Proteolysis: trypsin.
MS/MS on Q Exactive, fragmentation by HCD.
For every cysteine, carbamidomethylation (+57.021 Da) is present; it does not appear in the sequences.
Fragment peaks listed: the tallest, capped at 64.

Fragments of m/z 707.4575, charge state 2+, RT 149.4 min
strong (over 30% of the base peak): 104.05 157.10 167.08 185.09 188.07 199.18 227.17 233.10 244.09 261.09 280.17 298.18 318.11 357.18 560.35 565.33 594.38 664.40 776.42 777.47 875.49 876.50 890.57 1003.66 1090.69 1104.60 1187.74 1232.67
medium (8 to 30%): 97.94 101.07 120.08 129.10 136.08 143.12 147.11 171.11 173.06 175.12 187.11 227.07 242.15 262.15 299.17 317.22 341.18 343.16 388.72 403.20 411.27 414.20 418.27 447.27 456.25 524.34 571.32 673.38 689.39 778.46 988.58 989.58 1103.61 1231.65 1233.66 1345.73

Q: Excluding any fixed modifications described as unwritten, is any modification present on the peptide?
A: No, there is none to report.

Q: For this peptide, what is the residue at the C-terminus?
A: Lysine (K).

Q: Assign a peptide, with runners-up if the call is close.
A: ILPSILLVFTGLK
ID confidence: 0.99

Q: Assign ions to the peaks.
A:
y1	147.11
y3	317.22
y4	418.27
y5	565.33
y6	664.40
y8	890.57
y9	1003.66
y10	1090.69
y11	1187.74
y11++	594.38
b2	227.17
b4	411.27
b5	524.34
y1-H2O	129.10
a2	199.18
internal LPS-H2O	280.17
internal LPS	298.18
immonium F	120.08

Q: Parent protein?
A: Importin N-terminal domain-containing protein (NEMVEDRAFT_v1g177781, A7RH01), residues 825 to 837.

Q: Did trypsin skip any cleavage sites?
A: It has none.